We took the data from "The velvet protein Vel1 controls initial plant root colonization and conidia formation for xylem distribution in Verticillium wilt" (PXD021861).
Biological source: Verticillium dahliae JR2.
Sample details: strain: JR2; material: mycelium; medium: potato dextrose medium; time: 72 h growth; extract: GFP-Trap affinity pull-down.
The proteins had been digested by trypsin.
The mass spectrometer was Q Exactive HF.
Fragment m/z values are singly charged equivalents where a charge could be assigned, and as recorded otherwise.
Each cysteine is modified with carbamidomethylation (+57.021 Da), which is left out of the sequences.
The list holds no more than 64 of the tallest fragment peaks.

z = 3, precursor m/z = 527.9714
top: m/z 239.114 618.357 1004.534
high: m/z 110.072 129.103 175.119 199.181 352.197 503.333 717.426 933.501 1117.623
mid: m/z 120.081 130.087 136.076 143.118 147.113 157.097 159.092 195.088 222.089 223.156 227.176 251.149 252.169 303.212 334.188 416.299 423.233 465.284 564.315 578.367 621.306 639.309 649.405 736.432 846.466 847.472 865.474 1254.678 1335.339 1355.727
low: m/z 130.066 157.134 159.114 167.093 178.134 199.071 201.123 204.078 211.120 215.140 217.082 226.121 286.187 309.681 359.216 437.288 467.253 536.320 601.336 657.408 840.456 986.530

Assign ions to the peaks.
618.357 = y5; 1004.534 = y9; 239.114 = int. TH; 503.333 = y4; 199.181 = a2; 1117.623 = y10; 717.426 = y6; 175.119 = y1; 352.197 = int. ITH; 110.072 = immonium H; 933.501 = y8; 847.472 = b8-H2O; 1355.727 = y12; 251.149 = int. HL; 1254.678 = y11; 465.284 = b4; 865.474 = b8; 303.212 = y2; 227.176 = b2; 416.299 = y3; 649.405 = b6; 423.233 = int. THLA; 223.156 = int. HL-CO; 578.367 = b5; 252.169 = y4++; 334.188 = int. ITH-H2O; 846.466 = y7; 736.432 = b7; 437.288 = a4; 201.123 = int. SL; 359.216 = y6++; 211.120 = int. TH-CO; 309.681 = y5++; 199.071 = int. SE-H2O; 217.082 = int. SE; 215.140 = int. IT; 467.253 = y8++; 601.336 = y5-NH3; 286.187 = y2-NH3; 986.530 = y9-H2O

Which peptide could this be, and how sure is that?
IITHLASEVDSLKR (prob. 99%)

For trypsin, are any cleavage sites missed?
1 missed, following K13.